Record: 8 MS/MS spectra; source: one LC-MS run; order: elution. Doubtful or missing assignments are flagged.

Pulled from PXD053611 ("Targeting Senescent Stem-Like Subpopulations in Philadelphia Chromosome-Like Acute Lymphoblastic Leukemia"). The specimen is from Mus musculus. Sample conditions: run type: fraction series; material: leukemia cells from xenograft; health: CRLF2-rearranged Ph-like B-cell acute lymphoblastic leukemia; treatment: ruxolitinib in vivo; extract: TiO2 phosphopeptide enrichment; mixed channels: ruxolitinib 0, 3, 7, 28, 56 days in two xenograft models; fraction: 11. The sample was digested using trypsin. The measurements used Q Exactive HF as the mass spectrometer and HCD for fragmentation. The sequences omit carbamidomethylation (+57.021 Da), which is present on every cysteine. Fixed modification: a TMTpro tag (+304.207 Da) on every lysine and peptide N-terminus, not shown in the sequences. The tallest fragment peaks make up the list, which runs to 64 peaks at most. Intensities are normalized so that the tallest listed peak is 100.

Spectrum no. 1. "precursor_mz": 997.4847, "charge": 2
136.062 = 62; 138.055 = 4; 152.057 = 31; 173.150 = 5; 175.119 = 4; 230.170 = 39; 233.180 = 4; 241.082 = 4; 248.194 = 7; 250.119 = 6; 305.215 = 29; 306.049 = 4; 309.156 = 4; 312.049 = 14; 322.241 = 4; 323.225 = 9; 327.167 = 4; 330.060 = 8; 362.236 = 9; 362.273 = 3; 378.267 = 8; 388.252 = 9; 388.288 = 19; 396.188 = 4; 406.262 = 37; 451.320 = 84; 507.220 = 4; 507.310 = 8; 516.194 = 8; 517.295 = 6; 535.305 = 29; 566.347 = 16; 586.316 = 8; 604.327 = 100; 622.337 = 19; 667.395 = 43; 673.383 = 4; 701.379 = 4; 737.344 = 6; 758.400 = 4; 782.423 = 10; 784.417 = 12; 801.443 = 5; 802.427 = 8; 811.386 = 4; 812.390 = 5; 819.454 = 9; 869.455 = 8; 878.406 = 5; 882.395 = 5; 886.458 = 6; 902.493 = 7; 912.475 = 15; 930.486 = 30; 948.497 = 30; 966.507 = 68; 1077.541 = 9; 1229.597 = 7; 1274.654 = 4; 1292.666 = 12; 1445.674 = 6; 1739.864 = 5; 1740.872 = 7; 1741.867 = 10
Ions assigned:
  451.320 y1
  566.347 y2
  667.395 y3
  782.423 y4
  869.455 y5
  966.507 y6
  1292.666 y9
  406.262 b1
  535.305 b2
  1077.541 y7-NH3
  1274.654 y9-H2O
  517.295 b2-H2O
  604.327 b3-H3PO4
  701.379 b4-H3PO4
  802.427 b5-H3PO4
  882.395 b5-H2O
  930.486 b6-H3PO4
  1229.597 b9-H3PO4
  1445.674 b11-H3PO4
  378.267 a1
  507.310 a2
  948.497 precursor-H3PO4++
  309.156 PTQ-H2O internal
  327.167 PTQ internal
  516.194 PSDTD internal
  305.215 tag ion
Top hit: TES[Phospho]PTQPSDTDK
Estimated confidence: probable
Mass error: +0.5 ppm
Taxon: Mus musculus
Observed mass: 1992.955 Da
Residues the ladder does not order: P4-Q6

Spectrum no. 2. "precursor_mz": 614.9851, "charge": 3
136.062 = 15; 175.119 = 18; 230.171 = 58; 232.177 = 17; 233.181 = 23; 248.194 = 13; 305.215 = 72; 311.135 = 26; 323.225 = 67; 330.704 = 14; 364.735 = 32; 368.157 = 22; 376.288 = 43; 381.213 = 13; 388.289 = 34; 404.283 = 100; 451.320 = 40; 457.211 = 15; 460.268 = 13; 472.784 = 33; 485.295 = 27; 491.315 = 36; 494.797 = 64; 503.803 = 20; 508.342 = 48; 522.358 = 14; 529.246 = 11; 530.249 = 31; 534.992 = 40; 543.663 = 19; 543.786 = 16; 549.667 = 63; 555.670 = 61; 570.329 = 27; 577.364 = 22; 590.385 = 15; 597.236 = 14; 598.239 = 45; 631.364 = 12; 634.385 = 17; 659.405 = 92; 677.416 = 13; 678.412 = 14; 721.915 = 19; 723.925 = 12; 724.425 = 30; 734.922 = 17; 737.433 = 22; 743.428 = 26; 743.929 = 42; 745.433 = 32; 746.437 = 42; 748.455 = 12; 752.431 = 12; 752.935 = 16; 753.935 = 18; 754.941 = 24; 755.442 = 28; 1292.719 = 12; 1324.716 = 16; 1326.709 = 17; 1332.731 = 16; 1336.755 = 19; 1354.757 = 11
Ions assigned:
  451.320 y1
  508.342 y2
  543.786 y7++
  404.283 b1
  491.315 b2
  590.385 b3
  577.364 y3-H3PO4
  678.412 y4-H3PO4
  494.797 y7-H3PO4++
  659.405 b4-H3PO4
  485.295 b7-H3PO4++
  376.288 a1
  305.215 tag ion
Top hit: VSVS[Phospho]PGRTS[Phospho]GK
Estimated confidence: probable
Lower-ranked matches: VSVS[Phospho]PGRT[Phospho]SGK [unlikely]
The site of the modification is ambiguous.
Mass error: +1.9 ppm
Taxon: Mus musculus
Observed mass: 1841.933 Da
Residues the ladder does not order: P5-S9

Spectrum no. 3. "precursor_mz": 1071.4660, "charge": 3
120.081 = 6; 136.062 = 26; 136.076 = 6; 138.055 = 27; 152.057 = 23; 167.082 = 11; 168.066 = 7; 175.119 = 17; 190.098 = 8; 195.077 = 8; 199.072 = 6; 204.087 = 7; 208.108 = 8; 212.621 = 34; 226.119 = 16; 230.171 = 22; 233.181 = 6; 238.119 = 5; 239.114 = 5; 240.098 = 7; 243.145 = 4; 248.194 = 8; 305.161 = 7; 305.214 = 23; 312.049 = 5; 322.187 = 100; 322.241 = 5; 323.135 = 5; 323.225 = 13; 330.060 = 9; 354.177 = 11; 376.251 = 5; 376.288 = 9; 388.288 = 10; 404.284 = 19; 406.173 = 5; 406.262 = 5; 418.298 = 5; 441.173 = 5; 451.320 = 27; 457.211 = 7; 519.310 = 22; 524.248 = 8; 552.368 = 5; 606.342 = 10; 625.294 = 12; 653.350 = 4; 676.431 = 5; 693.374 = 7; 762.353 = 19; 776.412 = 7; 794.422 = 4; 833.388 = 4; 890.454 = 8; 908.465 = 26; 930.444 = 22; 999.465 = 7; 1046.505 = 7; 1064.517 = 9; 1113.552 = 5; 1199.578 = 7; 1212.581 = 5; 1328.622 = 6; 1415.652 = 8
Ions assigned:
  175.119 y1
  322.187 y2
  524.248 y4
  625.294 y5
  762.353 y6
  833.388 y7
  930.444 y8
  404.284 b1
  519.310 b2
  606.342 b3
  693.374 b4
  794.422 b5
  908.465 b6
  305.161 y2-NH3
  457.211 y8-NH3++
  999.465 y9-H3PO4
  1199.578 y11-H3PO4
  1328.622 y12-H3PO4
  1415.652 y13-H3PO4
  776.412 b5-H2O
  890.454 b6-H2O
  1064.517 b8-H3PO4
  376.288 a1
  226.119 PQ internal
  239.114 HT internal
  354.177 PQQ internal
  441.173 HTSD internal
  120.081 imm F
  305.214 tag ion
Top hit: VDSSTNSS[Phospho]PSPQQSESLS[Phospho]PAHTSDFR
Estimated confidence: possible
Lower-ranked matches: VDSSTNSSPS[Phospho]PQQSESLS[Phospho]PAHTSDFR [unlikely]; VDSSTNS[Phospho]SPSPQQSESLS[Phospho]PAHTSDFR [unlikely]
The site of the modification is ambiguous.
Taxon: Mus musculus
Observed mass: 3211.376 Da

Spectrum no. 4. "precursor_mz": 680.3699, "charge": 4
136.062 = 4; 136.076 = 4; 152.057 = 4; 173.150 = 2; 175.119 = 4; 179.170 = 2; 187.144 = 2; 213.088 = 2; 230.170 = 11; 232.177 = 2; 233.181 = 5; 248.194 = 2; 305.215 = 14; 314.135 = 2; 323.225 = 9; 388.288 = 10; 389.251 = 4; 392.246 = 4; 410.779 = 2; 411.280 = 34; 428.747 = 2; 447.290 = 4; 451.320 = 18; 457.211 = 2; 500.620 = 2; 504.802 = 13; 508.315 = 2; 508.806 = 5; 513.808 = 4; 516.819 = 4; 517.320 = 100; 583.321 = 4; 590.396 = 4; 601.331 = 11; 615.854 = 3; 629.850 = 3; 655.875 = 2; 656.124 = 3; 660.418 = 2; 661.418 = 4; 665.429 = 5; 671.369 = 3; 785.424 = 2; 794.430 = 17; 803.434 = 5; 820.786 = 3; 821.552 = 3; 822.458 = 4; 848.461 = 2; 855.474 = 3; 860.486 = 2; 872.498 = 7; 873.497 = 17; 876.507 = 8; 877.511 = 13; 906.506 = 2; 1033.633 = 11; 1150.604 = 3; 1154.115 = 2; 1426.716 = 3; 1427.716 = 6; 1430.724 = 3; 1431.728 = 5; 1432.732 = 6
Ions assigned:
  451.320 y1
  821.552 y4
  411.280 y4++
  1033.633 y6
  517.320 y6++
  392.246 b1
  590.396 y2-NH3
  508.315 y6-H2O++
  508.806 y6-NH3++
  447.290 b3-H3PO4++
  504.802 b4-H3PO4++
  629.850 b6-H3PO4++
  794.430 b9-H3PO4++
  655.875 precursor-H3PO4++++
  213.088 DP internal
  314.135 PDT internal
  583.321 PDTLR internal
  136.076 imm Y
  305.215 tag ion
  656.124 precursor-H3PO4++++ isotope
Top hit: SKS[Phospho]DSYTLDPDTLRK
Estimated confidence: probable
Lower-ranked matches: S[Phospho]KSDSYTLDPDTLRK [unlikely]
The site of the modification is ambiguous.
Mass error: +1.7 ppm
Taxon: Mus musculus
Observed mass: 2717.450 Da
Residues the ladder does not order: K2-D9, P10-D11, T12-R14

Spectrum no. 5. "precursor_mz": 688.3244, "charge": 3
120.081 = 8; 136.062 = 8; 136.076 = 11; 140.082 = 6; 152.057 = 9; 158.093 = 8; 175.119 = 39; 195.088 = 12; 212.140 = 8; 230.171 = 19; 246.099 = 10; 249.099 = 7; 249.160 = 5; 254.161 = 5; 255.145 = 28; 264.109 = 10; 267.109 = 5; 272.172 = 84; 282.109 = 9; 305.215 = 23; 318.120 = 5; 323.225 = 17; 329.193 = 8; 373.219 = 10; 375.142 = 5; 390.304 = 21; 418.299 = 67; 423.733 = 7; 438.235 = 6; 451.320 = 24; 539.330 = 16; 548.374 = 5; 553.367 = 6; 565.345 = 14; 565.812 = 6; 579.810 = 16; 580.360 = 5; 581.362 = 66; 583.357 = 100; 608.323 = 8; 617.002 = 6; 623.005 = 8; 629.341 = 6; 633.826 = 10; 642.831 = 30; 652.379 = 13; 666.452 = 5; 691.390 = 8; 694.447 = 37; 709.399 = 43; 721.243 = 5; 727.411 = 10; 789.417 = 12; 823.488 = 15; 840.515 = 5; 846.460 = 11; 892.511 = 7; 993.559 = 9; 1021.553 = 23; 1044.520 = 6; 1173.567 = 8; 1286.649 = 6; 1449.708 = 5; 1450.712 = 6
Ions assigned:
  175.119 y1
  272.172 y2
  373.219 y3
  583.357 y5
  418.299 b1
  581.362 b2
  694.447 b3
  823.488 b4
  158.093 y1-NH3
  254.161 y2-H2O
  255.145 y2-NH3
  565.345 y5-H2O
  652.379 y6-H3PO4
  709.399 y7-H3PO4
  846.460 y8-H3PO4
  423.733 y8-H3PO4++
  892.511 b5-H3PO4
  1021.553 b6-H3PO4
  579.810 b7-H3PO4++
  608.323 b8-H3PO4++
  390.304 a1
  553.367 a2
  666.452 a3
  195.088 HG internal
  249.099 EH-H2O internal
  267.109 EH internal
  136.076 imm Y
  305.215 tag ion
Top hit: IYLES[Phospho]EHGS[Phospho]PLTPR
Estimated confidence: confident
Mass error: +0.7 ppm
Taxon: Mus musculus
Observed mass: 2061.951 Da
Residues the ladder does not order: S5-S9, P10-L11

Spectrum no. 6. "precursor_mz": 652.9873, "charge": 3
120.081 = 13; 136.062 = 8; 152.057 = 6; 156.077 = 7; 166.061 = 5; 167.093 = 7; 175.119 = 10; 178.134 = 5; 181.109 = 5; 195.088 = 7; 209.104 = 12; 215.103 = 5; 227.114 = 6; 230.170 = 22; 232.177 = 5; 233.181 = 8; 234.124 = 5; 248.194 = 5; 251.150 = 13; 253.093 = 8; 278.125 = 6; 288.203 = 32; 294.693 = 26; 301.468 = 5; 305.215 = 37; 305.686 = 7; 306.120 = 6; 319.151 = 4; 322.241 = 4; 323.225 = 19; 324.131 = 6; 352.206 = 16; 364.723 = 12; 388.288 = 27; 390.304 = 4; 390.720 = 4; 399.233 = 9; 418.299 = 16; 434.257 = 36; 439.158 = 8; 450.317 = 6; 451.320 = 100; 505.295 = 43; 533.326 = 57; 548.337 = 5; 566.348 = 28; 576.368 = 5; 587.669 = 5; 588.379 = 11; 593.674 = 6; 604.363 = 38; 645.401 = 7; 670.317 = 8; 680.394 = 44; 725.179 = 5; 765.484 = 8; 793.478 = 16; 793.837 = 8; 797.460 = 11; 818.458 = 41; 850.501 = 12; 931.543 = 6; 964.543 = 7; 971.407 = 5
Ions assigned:
  451.320 y1
  588.379 y2
  294.693 y2++
  645.401 y3
  418.299 b1
  533.326 b2
  680.394 b3
  793.478 b4
  850.501 b5
  964.543 b6
  364.723 y4-H3PO4++
  390.304 a1
  765.484 a4
  120.081 imm F
  305.215 tag ion
Top hit: LDFIGNS[Phospho]T[Phospho]GHK
Estimated confidence: confident
Mass error: -0.2 ppm
Taxon: Mus musculus
Observed mass: 1955.940 Da
Residues the ladder does not order: S7-T8

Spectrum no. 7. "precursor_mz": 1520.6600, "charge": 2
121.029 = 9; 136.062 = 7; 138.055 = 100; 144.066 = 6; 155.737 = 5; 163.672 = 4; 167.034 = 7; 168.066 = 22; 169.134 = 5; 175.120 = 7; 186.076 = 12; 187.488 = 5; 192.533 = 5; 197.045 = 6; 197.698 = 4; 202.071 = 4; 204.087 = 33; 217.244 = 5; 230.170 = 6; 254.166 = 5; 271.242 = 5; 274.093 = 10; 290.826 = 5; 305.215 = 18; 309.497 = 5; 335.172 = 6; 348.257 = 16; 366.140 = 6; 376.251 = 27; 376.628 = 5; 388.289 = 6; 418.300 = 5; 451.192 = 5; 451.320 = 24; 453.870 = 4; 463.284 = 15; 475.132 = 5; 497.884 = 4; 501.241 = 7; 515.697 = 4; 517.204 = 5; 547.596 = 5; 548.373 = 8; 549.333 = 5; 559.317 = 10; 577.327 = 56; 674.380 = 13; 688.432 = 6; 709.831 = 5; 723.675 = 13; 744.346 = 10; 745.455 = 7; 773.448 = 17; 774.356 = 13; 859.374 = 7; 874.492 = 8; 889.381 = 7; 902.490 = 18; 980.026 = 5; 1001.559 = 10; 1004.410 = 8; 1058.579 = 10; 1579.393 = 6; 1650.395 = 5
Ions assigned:
  175.120 y1
  376.251 b1
  463.284 b2
  577.327 b3
  674.380 b4
  773.448 b5
  902.490 b6
  1001.559 b7
  1058.579 b8
  559.317 b3-H2O
  348.257 a1
  549.333 a3
  745.455 a5
  874.492 a6
  475.132 EDDD internal
  305.215 tag ion
Top hit: ASNPVEVGIQVT[Phospho]PEDDDCLSTSS[Phospho]R
Estimated confidence: unlikely
Lower-ranked matches: ASNPVEVGIQVT[Phospho]PEDDDCLSTS[Phospho]SR [unlikely]; ASNPVEVGIQVT[Phospho]PEDDDCLS[Phospho]TSSR [unlikely]; ASNPVEVGIQVT[Phospho]PEDDDCLST[Phospho]SSR [unlikely]
The site of the modification is ambiguous.
Observed mass: 3039.305 Da

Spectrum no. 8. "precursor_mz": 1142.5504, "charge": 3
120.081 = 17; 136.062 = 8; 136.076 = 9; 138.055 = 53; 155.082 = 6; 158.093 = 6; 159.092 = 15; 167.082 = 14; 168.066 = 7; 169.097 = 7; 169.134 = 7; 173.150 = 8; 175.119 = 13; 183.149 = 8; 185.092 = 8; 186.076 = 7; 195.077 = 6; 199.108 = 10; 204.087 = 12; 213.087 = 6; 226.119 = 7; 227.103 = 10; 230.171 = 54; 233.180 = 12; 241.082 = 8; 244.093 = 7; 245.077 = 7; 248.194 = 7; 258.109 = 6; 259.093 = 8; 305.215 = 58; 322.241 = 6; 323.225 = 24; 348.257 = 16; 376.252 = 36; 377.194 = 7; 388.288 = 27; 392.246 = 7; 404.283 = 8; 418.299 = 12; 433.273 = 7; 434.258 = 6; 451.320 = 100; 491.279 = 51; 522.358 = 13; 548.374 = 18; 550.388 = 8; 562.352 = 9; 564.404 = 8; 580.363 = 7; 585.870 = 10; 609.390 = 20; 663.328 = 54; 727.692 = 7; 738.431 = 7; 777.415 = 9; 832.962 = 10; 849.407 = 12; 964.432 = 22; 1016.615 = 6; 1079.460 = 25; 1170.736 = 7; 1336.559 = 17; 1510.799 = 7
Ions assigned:
  451.320 y1
  522.358 y2
  609.390 y3
  738.431 y4
  1170.736 y5
  585.870 y5++
  376.252 b1
  491.279 b2
  663.328 b4
  849.407 b5
  964.432 b6
  1079.460 b7
  1336.559 b9
  832.962 y9-H3PO4++
  348.257 a1
  244.093 DQ internal
  258.109 QE internal
  562.352 KE internal
  120.081 imm F
  136.076 imm Y
  159.092 imm W
  305.215 tag ion
Top hit: ADGDWDDQEVLDYFS[Phospho]DKESAK
Estimated confidence: probable
Lower-ranked matches: ADGDWDDQEVLDY[Phospho]FSDKESAK [unlikely]
The site of the modification is ambiguous.
Mass error: +3.6 ppm
Taxon: Mus musculus
Observed mass: 3424.629 Da
Residues the ladder does not order: G3-D4, Q8-E9, V10-D16